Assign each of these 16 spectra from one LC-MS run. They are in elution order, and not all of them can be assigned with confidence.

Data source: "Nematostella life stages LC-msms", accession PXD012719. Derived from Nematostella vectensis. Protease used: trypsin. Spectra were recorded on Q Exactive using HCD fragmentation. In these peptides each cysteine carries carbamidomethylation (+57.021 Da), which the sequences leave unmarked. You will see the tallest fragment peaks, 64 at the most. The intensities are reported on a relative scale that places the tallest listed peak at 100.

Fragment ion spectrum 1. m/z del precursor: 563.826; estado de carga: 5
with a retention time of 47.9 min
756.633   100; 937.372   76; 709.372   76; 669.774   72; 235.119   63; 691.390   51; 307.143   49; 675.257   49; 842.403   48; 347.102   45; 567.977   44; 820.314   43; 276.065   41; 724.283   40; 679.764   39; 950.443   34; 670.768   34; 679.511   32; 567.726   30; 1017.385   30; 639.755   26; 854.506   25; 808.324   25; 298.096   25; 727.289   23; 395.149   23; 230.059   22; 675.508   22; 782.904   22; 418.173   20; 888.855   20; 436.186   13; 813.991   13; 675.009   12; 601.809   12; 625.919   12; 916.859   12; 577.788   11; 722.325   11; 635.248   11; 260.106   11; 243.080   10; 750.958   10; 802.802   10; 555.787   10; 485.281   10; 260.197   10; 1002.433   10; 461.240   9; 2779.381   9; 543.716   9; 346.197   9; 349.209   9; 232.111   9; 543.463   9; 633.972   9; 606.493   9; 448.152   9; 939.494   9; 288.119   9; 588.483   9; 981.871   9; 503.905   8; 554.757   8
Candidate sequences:
* VCDATPHCPHGEDERNCDIDECK as its M+1 isotope: very high, 99%
PTMs: only the fixed ones; Intensity explained: 39%; Precursor neutral mass: 2814.094 Da (M+1 peak)
Peak annotations:
307.143	y2 +CK
436.186	y3 +E
669.774	y10^2
727.289	y11^2 +D
820.314	y13^2 +GE
888.855	y14^2 +H
937.372	y15^2 +P
1017.385	y16^2 +C
724.283	y17^3 +H
756.633	y18^3 +P
813.991	y20^3 +AT
260.106	b2 +VC
625.919	b16^3
418.173	y3-18
232.111	a2
288.119	internal-DAT
347.102	internal-CDA
395.149	internal-PHC
448.152	internal-CDAT

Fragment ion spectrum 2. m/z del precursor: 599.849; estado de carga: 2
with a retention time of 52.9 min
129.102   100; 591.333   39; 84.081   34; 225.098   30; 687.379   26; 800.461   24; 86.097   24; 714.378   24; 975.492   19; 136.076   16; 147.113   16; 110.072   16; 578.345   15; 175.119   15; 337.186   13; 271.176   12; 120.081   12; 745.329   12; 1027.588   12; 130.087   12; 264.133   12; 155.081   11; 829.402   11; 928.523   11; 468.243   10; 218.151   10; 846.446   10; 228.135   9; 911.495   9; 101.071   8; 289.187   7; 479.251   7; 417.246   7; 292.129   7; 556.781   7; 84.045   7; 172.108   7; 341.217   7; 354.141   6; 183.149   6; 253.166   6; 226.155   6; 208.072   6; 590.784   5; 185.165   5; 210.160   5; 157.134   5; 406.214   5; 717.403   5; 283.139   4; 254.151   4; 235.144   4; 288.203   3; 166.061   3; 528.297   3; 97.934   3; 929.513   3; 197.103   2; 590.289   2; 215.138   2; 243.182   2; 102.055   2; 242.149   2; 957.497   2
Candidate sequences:
* (carb)-KVQLGNVQAAK: moderate, 75%
* K(carb)VQLGNVQAAK: very low, 15%
Precursor neutral mass: 1197.683 Da
Peak annotations (first sequence):
147.113	y1 +K
218.151	y2 +A
289.187	y3 +A
417.246	y4 +Q
687.379	y7 +GNV
800.461	y8 +L
928.523	y9 +Q
1027.588	y10 +V
172.108	b1 +(carb)-K
271.176	b2 +V
129.102	y1-18
130.087	y1-17
911.495	y9-17
253.166	b2-18
254.151	b2-17
243.182	a2
591.333	parent-17^2
341.217	internal-VQL
84.045	imm. Q-17
84.081	imm. K-17
86.097	imm. L/I
101.071	imm. Q

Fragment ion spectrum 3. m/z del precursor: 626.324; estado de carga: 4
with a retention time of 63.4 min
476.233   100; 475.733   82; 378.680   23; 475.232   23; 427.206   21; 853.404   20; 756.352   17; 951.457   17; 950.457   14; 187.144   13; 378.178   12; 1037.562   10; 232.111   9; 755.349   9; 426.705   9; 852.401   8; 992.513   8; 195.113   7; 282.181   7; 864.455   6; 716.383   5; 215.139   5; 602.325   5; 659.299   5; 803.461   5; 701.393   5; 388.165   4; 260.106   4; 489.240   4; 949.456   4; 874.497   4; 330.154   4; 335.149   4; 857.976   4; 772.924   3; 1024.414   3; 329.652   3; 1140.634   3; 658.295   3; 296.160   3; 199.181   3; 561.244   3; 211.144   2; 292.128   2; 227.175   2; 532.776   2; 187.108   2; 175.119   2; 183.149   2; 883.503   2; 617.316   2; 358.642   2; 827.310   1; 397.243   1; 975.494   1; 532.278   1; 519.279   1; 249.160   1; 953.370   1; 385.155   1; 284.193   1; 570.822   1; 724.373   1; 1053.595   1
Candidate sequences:
* QAGACNNAGLIYQSGIEQTHIKK as its M+1 isotope: high, 85%
PTMs: only the fixed ones; Intensity explained: 4%; Precursor neutral mass: 2501.267 Da (M+1 peak)
Peak annotations:
883.503	y7
1053.595	y9 +GI
1140.634	y10 +S
570.822	y10^2
716.383	y12^2 +YQ
772.924	y13^2 +I
857.976	y15^2 +GL
827.310	b9-17

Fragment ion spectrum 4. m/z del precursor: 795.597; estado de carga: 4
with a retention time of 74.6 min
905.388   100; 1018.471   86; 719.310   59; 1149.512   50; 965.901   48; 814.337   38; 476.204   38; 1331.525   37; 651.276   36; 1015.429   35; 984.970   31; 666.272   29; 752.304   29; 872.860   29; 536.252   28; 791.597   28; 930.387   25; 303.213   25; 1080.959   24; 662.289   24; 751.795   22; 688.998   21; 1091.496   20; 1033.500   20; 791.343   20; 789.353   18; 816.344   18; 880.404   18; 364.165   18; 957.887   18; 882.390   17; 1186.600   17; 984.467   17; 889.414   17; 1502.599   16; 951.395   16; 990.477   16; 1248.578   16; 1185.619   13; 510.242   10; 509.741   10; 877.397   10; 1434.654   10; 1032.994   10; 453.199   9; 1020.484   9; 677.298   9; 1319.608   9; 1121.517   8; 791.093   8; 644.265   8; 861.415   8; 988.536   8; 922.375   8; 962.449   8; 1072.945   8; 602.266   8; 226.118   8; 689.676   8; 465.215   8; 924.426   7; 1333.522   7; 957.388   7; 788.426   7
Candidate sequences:
* RFENDGWLMVADNKGN(-nh3)PDGEHYDATCGK: low, 40%
* RFENDGWLMVADN(-nh3)KGNPDGEHYDATCGK: very low, 10%
Precursor neutral mass: 3178.359 Da
Peak annotations (first sequence):
364.165	y3 +CGK
465.215	y4 +T
536.252	y5 +A
651.276	y6 +D
814.337	y7 +Y
951.395	y8 +H
476.204	y8^2
752.304	y14^2
816.344	y15^2 +K
662.289	b5
719.310	b6 +G
905.388	b7 +W
453.199	b7^2
1018.471	b8 +L
509.741	b8^2
1149.512	b9 +M
1248.578	b10 +V
1319.608	b11 +A
1434.654	b12 +D
789.353	b21^3
1331.525	y12-18
666.272	y12-18^2
922.375	y17-17^2
957.388	y18-18^2
957.887	y18-17^2
1072.945	y20-17^2
877.397	a7
990.477	a8
1121.517	a9
791.093	parent-18^4
791.343	parent-17^4
510.242	b8^2 iso1
791.597	parent-17^4 iso1

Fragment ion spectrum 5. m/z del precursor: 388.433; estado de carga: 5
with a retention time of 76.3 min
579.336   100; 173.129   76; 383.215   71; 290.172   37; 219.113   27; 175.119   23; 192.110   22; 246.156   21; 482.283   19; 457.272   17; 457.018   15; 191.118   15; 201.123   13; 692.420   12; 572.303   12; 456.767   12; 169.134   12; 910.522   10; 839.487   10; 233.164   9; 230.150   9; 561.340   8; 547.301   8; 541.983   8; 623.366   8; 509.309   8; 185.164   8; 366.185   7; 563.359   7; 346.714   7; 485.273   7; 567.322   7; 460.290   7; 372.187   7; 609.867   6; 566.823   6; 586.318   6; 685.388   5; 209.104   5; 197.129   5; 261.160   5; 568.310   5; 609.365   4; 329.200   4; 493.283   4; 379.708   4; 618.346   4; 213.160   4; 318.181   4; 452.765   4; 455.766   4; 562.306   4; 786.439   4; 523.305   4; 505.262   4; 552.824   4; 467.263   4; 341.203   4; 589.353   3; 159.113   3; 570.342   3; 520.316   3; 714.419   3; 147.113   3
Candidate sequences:
* ISIKQN(deam)ITKAFLPVHAR as its M+1 isotope: moderate, 65%
* ISIKQ(deam)NITKAFLPVHAR as its M+1 isotope: very low, 20%
Precursor neutral mass: 1937.129 Da (M+1 peak)
Peak annotations (first sequence):
175.119	y1 +R
246.156	y2 +A
383.215	y3 +H
192.110	y3^2
482.283	y4 +V
579.336	y5 +P
290.172	y5^2
692.420	y6 +L
346.714	y6^2
839.487	y7 +F
910.522	y8 +A
455.766	y8^2
570.342	y10^2 +TK
541.983	y14^3
201.123	b2 +IS
685.388	b6
623.366	b11^2
366.185	y3-17
562.306	y5-17
173.129	a2
169.134	internal-PV-28
191.118	internal-AF-28
197.129	internal-PV
209.104	internal-HA
219.113	internal-AF
230.150	internal-TK
233.164	internal-FL-28
261.160	internal-FL
372.187	internal-KQN(deam)
460.290	internal-KAFL
485.273	internal-IKQN(deam)

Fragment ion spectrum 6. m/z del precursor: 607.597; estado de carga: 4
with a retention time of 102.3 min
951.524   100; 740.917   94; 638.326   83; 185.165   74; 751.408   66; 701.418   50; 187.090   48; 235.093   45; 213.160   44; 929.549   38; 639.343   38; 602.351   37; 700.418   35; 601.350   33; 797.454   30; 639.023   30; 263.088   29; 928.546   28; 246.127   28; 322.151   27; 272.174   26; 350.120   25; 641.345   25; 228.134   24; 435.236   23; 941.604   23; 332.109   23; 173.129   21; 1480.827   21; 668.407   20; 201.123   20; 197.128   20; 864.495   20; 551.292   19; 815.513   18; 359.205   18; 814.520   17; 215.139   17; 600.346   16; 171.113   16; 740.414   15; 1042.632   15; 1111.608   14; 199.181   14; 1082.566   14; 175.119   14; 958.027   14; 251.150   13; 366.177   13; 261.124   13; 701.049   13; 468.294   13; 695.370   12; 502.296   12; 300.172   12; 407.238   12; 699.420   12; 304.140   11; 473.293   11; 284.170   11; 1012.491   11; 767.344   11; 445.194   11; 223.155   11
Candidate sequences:
* VILWPSHIPYLPRPPSIANQK as its M+1 isotope: low, 45%
Precursor neutral mass: 2426.359 Da (M+1 peak)
Peak annotations:
1480.827	y13
740.917	y13^2
797.454	y14^2 +I
958.027	y17^2 +PSH
639.023	y17^3
701.049	y18^3 +W
213.160	b2 +VI
602.351	y11-17^2
928.546	b8-18
185.165	a2
304.140	internal-PSH-18
322.151	internal-PSH
435.236	internal-PSHI
929.549	b8-18 iso1

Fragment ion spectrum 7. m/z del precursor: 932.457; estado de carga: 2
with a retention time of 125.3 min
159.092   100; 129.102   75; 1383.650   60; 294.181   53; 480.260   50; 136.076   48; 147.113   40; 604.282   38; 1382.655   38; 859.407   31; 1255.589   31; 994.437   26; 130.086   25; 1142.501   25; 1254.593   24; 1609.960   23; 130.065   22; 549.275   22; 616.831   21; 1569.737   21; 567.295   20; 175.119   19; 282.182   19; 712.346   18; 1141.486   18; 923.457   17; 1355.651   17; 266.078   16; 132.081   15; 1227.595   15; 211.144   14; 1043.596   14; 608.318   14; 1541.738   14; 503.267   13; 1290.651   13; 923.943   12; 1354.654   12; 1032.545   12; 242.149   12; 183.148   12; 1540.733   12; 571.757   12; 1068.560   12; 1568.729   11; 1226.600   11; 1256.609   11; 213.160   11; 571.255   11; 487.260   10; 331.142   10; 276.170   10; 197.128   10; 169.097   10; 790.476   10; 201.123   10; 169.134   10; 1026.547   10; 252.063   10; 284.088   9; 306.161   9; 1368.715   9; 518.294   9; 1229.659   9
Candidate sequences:
* GRFQDNFEFLQWFK as its M+2 isotope: very high, 99%
PTMs: none; Intensity explained: 54%; Precursor neutral mass: 1862.899 Da (M+2 peak)
Peak annotations:
147.113	y1 +K
294.181	y2 +F
480.260	y3 +W
608.318	y4 +Q
604.282	b5
994.437	b8 +NFE
571.255	b9^2 +F
1254.593	b10 +L
1382.655	b11 +Q
1568.729	b12 +W
129.102	y1-18
130.086	y1-17
276.170	y2-18
1355.651	y10-18
1226.600	a10
1354.654	a11
1540.733	a12
159.092	imm. W
571.757	b9^2 iso1
1227.595	a10 iso1
1255.589	b10 iso1
1383.650	b11 iso1
1541.738	a12 iso1
1569.737	b12 iso1

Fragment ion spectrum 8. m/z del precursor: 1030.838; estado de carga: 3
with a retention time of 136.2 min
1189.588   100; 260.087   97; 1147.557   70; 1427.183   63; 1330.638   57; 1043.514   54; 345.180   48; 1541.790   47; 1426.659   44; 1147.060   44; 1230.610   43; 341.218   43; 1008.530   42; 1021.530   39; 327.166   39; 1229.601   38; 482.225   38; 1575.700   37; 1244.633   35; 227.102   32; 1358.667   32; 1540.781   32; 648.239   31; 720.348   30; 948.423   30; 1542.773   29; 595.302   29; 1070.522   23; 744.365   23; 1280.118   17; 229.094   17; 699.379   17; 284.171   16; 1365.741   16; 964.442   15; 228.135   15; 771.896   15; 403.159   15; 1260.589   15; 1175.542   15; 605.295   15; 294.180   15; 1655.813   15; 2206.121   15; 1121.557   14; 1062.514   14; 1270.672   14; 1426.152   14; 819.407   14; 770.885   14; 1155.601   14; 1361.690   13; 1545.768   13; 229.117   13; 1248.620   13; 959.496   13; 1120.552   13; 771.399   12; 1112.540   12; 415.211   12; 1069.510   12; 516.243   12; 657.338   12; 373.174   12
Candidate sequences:
* SDGIPVYNCGTGVLNPITWGEISEIMHK as its M+3 isotope: very low, 30%
* SDGIPVYN(deam)CGTGVLNPITWGEISEIMHK as its M+2 isotope: very low, 30%
* SDGIPVYNCGTGVLN(deam)PITWGEISEIMHK as its M+2 isotope: very low, 30%
Precursor neutral mass: 3089.492 Da (M+3 peak)
Peak annotations (first sequence):
284.171	y2 +HK
415.211	y3 +M
657.338	y5 +EI
744.365	y6 +S
1043.514	y9 +GEI
1229.601	y10 +W
1330.638	y11 +T
1540.781	y13 +PI
770.885	y13^2
1121.557	y20^2
260.087	b3 +SDG
373.174	b4 +I
819.407	y14-17^2
1112.540	y20-18^2
1230.610	y10 iso1
1541.790	y13 iso1

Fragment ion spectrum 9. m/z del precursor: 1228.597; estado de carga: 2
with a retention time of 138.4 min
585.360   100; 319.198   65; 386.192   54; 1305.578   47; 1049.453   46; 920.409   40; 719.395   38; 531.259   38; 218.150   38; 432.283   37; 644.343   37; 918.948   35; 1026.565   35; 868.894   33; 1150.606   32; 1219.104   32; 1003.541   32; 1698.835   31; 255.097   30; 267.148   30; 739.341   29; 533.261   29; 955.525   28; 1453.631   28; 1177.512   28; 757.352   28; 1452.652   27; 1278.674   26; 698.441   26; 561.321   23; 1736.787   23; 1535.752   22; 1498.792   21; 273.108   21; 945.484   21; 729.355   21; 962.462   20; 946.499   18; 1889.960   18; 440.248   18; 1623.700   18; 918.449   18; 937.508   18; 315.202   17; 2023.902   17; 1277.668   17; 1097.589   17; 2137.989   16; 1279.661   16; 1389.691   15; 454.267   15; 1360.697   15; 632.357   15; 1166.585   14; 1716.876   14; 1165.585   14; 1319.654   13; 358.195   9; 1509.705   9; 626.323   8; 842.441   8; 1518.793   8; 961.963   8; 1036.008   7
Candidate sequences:
* (carb)-TELFSHYEQQFGNLSAEITAK: very low, 35%
Precursor neutral mass: 2455.179 Da
Peak annotations:
218.150	y2 +AK
319.198	y3 +T
432.283	y4 +I
561.321	y5 +E
632.357	y6 +A
719.395	y7 +S
1003.541	y10 +GNL
1150.606	y11 +F
1278.674	y12 +Q
1535.752	y14 +EQ
1698.835	y15 +Y
918.449	y16^2 +H
961.963	y17^2 +S
1453.631	b11
2137.989	b18
1389.691	y13-17
918.948	y16^2 iso1

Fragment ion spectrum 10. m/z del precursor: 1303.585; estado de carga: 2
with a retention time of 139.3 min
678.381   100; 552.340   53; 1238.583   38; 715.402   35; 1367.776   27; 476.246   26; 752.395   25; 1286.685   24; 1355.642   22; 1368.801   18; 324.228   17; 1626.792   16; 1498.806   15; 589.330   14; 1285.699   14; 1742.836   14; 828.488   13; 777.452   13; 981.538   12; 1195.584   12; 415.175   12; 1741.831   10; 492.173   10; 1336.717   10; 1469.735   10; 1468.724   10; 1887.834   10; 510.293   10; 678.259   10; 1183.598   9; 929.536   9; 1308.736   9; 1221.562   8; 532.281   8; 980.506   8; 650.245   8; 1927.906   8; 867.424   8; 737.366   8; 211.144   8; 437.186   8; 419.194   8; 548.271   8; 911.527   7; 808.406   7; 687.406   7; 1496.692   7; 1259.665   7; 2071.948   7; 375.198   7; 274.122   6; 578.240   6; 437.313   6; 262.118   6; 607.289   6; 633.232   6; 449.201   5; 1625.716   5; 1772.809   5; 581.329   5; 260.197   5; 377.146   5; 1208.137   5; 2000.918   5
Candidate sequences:
* FNDDWWDGTLGDSDGFVPASYIK as its M+1 isotope: very high, 99%
PTMs: none; Intensity explained: 34%; Precursor neutral mass: 2605.155 Da (M+1 peak)
Peak annotations:
260.197	y2 +IK
510.293	y4 +SY
581.329	y5 +A
678.381	y6 +P
777.452	y7 +V
981.538	y9 +GF
1183.598	y11 +SD
1355.642	y13 +GD
1468.724	y14 +L
1626.792	y16 +GT
1741.831	y17 +D
1927.906	y18 +W
262.118	b2 +FN
377.146	b3 +D
492.173	b4 +D
678.259	b5 +W
419.194	internal-DGFV
1469.735	y14 iso1
1742.836	y17 iso1

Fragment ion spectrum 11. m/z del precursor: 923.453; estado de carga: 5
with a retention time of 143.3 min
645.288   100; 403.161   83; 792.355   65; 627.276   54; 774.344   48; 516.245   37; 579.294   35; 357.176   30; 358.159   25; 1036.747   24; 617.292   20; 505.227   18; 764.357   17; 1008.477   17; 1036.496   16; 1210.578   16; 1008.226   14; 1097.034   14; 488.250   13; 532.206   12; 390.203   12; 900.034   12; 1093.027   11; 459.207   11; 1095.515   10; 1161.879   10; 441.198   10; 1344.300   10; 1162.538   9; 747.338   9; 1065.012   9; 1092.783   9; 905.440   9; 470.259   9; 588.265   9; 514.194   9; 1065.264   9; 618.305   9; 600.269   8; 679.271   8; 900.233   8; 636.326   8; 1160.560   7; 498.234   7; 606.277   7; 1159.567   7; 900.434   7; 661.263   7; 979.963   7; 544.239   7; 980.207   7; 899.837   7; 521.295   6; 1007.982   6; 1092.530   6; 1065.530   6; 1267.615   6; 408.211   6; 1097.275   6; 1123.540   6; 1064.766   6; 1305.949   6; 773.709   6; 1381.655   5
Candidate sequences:
* VQEILNDAVFDEDHDELVIVKDIEMFSLCEHHLVPFMGK as its M+2 isotope: low, 55%
Precursor neutral mass: 4612.229 Da (M+2 peak)
Peak annotations:
579.294	y5
1095.515	y18^2
1159.567	y19^2 +K
1210.578	y30^3
357.176	b3 +VQE
470.259	b4 +I
1381.655	b24-17^2

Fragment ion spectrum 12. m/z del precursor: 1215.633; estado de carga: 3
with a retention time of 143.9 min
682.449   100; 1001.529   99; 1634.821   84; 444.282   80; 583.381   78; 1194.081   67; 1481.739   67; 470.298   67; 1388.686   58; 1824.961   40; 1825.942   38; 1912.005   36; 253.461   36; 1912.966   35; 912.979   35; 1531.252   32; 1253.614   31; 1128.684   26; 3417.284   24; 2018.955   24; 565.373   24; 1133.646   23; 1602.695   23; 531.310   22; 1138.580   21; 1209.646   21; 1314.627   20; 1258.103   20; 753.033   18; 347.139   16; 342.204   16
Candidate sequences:
* LLDKLVGEFLESQ(deam)CVSPTFIIDHPEIMSPLSK as its M+1 isotope: moderate, 75%
* LLDKLVGEFLESQCVSPTFIIDHPEIMSPLSK as its M+2 isotope: very low, 15%
Precursor neutral mass: 3643.877 Da (M+1 peak)
Peak annotations (first sequence):
444.282	y4
531.310	y5 +S
1001.529	y9
1138.580	y10 +H
1253.614	y11 +D
1824.961	y16
912.979	y16^2
1912.005	y17 +S
1194.081	y21^2
1388.686	y24^2 +FLE
1481.739	y26^2 +GE
1531.252	y27^2 +V
342.204	b3 +LLD
470.298	b4 +K
583.381	b5 +L
682.449	b6 +V
1128.684	b10
565.373	b5-18
347.139	internal-CVS

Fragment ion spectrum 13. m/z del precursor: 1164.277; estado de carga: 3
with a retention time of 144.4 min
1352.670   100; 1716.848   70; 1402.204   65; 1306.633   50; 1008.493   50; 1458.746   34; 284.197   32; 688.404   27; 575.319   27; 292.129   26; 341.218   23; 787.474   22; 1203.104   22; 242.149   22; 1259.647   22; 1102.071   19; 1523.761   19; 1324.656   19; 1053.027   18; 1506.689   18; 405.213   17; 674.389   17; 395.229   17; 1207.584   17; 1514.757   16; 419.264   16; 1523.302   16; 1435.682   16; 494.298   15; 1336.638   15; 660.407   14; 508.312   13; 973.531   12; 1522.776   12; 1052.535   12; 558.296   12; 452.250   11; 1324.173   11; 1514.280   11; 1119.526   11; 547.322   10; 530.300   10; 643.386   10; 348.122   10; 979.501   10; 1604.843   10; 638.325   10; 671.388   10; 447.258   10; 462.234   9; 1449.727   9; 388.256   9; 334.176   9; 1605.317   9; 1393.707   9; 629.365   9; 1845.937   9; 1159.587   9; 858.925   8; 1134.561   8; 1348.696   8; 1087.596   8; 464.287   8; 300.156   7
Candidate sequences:
* LGLYQLVGEISDVGTTKPIAEPTEMLW(diox)EAGIK: moderate, 75%
* LGLYQLVGEISDVGTTKPIAEPTEM(diox)LWEAGIK: very low, 10%
Precursor neutral mass: 3489.809 Da
Peak annotations (first sequence):
388.256	y4
979.501	y8
1306.633	y11 +PTE
1435.682	y12 +E
1716.848	y15 +PIA
858.925	y15^2
1052.535	y19^2
1102.071	y20^2 +V
1159.587	y21^2 +D
1203.104	y22^2 +S
1259.647	y23^2 +I
1324.173	y24^2 +E
1352.670	y25^2 +G
1402.204	y26^2 +V
1458.746	y27^2 +L
1522.776	y28^2 +Q
284.197	b3 +LGL
447.258	b4 +Y
575.319	b5 +Q
688.404	b6 +L
787.474	b7 +V
973.531	b9 +GE
1393.707	y26-17^2
1449.727	y27-18^2
1514.280	y28-17^2
558.296	b5-17
671.388	b6-17
419.264	a4
547.322	a5
660.407	a6
242.149	internal-QL
292.129	internal-YQ
300.156	internal-GEI
334.176	internal-GLY
341.218	internal-QLV
348.122	internal-W(diox)E
405.213	internal-LYQ
462.234	internal-GLYQ

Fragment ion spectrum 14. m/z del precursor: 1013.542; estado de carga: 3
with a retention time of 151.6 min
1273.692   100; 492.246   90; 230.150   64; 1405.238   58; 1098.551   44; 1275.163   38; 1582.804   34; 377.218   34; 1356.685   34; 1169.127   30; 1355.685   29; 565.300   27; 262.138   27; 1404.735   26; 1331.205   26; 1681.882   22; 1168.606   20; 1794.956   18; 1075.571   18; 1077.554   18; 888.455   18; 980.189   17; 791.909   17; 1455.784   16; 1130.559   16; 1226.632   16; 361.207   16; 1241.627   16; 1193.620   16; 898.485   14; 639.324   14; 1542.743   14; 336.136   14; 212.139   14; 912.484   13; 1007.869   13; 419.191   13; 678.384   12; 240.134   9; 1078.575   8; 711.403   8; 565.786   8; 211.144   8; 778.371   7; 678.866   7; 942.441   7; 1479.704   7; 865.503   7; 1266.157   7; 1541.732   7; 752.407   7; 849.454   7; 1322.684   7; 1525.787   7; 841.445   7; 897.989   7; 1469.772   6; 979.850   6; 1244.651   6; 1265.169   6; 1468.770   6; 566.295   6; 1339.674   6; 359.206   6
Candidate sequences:
* TKFDPLWNQIIVGGIEKGESFLGFVDK as its M+1 isotope: very high, 99%
PTMs: none; Intensity explained: 77%; Precursor neutral mass: 3037.604 Da (M+1 peak)
Peak annotations:
262.138	y2 +DK
361.207	y3 +V
565.300	y5 +GF
678.384	y6 +L
912.484	y8 +SF
1098.551	y10 +GE
1226.632	y11 +K
1355.685	y12 +E
1468.770	y13 +I
1525.787	y14 +G
1582.804	y15 +G
791.909	y15^2
1681.882	y16 +V
841.445	y16^2
1794.956	y17 +I
897.989	y17^2
1075.571	y20^2 +NQI
1168.606	y21^2 +W
1273.692	y23^2 +PL
1331.205	y24^2 +D
1404.735	y25^2 +F
230.150	b2 +TK
377.218	b3 +F
492.246	b4 +D
888.455	b7 +PLW
1130.559	b9 +NQ
565.786	b9^2
678.866	b11^2 +II
1455.784	b12 +V
1265.169	y23-17^2
1322.684	y24-17^2
212.139	b2-18
359.206	b3-18
211.144	internal-PL
419.191	internal-GFVD
639.324	internal-PLWNQ
752.407	internal-PLWNQI
898.485	y17^2 iso1
1356.685	y12 iso1
1405.238	y25^2 iso1
1469.772	y13 iso1

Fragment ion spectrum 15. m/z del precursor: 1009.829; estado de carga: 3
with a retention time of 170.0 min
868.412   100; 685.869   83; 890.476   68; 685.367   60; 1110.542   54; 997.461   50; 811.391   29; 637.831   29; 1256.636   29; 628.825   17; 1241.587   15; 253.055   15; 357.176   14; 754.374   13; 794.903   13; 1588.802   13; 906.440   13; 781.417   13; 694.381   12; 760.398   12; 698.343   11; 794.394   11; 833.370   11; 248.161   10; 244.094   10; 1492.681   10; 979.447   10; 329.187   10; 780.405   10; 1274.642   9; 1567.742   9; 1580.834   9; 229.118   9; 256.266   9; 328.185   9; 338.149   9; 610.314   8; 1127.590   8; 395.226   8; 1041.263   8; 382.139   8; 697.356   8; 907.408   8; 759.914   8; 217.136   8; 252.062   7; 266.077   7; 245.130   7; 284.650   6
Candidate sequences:
* VPLFGFTGAPWTLM(ox)SYMIEGGGSTNFTK as its M+2 isotope: high, 85%
PTMs: oxidation on M14; Intensity explained: 50%; Precursor neutral mass: 3026.465 Da (M+2 peak)
Peak annotations:
248.161	y2 +TK
395.226	y3 +F
610.314	y5 +TN
697.356	y6 +S
754.374	y7 +G
811.391	y8 +G
868.412	y9 +G
997.461	y10 +E
1110.542	y11 +I
1241.587	y12 +M
890.476	b9
1274.642	b12 +PWT
979.447	y10-18
1256.636	b12-18
217.136	internal-MI-28
244.094	internal-EGG
245.130	internal-MI
357.176	internal-IEGG

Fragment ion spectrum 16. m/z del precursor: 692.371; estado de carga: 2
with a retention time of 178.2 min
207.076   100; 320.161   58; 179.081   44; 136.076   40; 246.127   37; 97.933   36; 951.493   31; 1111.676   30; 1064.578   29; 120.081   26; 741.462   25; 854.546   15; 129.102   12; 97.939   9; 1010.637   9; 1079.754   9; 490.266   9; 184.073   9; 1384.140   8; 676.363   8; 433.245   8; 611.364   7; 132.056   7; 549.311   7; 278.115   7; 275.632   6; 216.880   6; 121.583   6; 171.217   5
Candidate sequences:
* (carb)-YLLGAFEMLVGK: low, 40%
Precursor neutral mass: 1382.727 Da
Peak annotations:
676.363	y6
951.493	y9 +GAF
1064.578	y10 +L
207.076	b1 +(carb)-Y
320.161	b2 +L
433.245	b3 +L
490.266	b4 +G
129.102	y1-18
179.081	a1
120.081	imm. F
136.076	imm. Y